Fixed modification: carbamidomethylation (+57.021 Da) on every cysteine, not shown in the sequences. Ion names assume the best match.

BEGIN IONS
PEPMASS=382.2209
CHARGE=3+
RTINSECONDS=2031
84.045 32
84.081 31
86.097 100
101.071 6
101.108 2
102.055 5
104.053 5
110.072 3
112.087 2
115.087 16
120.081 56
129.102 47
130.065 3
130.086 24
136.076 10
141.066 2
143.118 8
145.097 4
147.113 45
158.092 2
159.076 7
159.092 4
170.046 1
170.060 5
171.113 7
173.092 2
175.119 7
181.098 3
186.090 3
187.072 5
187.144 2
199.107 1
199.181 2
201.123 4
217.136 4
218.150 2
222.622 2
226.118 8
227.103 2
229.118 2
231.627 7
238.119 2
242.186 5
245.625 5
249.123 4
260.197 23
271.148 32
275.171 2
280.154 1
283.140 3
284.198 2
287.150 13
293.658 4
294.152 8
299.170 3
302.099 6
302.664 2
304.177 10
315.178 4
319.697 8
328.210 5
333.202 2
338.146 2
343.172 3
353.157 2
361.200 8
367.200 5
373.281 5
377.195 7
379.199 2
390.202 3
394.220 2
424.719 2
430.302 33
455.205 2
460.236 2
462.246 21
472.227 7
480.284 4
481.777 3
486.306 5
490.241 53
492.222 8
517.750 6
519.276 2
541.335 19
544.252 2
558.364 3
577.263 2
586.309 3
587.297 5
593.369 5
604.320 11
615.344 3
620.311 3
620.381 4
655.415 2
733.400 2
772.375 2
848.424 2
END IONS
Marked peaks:
- 84.05: Imm-E-H2O
- 84.08: Imm-K-NH3
- 86.10: Imm-L/I
- 101.07: Imm-Q
- 101.11: Imm-K
- 102.06: Imm-E
- 112.09: Imm-R-NH3
- 120.08: Imm-F
- 129.10: y1-H2O
- 130.09: y1-NH3
- 143.12: internal GL-CO
- 147.11: y1
- 159.08: internal GE-CO
- 171.11: internal GL
- 187.07: internal GE
- 187.14: y3++
- 199.11: internal EP-CO
- 226.12: internal PQ
- 227.10: internal EP
- 242.19: y2-H2O
- 245.63: b4++
- 260.20: y2
- 283.14: internal PQG
- 284.20: internal GLL
- 287.15: b2-NH3
- 294.15: b5++
- 299.17: internal QGL
- 304.18: b2
- 319.70: y6-NH3++
- 328.21: y6++
- 333.20: a3
- 343.17: internal RGE
- 361.20: b3
- 373.28: y3
- 430.30: y4
- 462.25: a4
- 472.23: b4-H2O
- 490.24: b4
- 541.34: y5-NH3
- 558.36: y5
- 587.30: b5
- 655.42: y6
- 772.38: b7
Possible peptides:
  FRGEPQGLLK (confidence 0.99)
Molecular formula: C52H85N15O14
Monoisotopic mass: 1143.6400 Da
Backbone bonds with an ion: 8 of 9
Taxon: Myxococcus xanthus
Measured neutral mass: 1143.641 Da
Order not shown by the fragments: F1-R2

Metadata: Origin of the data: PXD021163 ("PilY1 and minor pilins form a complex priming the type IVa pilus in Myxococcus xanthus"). The analysed material came from Myxococcus xanthus DK 1622. Digested with trypsin. The data come from Q Exactive.